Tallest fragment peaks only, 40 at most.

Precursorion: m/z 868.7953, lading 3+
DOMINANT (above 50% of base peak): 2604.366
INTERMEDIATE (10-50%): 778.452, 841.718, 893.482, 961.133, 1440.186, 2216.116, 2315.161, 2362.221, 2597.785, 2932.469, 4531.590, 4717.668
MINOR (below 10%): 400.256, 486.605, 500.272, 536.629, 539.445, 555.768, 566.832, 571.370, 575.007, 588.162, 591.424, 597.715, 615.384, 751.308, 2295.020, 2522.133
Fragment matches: y4 at 400.256, y6 +SK at 615.384, y7 +Y at 778.452, y8 +D at 893.482, y21 at 2362.221, b4 at 500.272, y20-H2O at 2216.116
Peptide: LEKENGSLELNIEEIDYSKPGVK [90%]
Modified residues: none
Elemental formula: C114H186N28O41
Calculated mass: 2603.3330 Da
Precursor mass error: +11.9 ppm
Intensity explained: 21%
Bonds covered: 6 of 22
From protein: Nitrite/sulphite reductase (CD630_24310, Q182B6)
Species: Clostridioides difficile
Neutral mass: 2603.364 Da
Residues the ladder does not order: L1-E2, K3-E4, N5-I15, S18-K19, P20-K23

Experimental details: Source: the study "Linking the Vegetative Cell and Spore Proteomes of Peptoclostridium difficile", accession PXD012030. Material from Clostridioides difficile 630 was analysed. Recorded for this sample: strain: 630; method: 15N metabolic labelling; ZIC-HILIC fractionation; nanoLC FT-ICR MS/MS. The sample was digested using trypsin.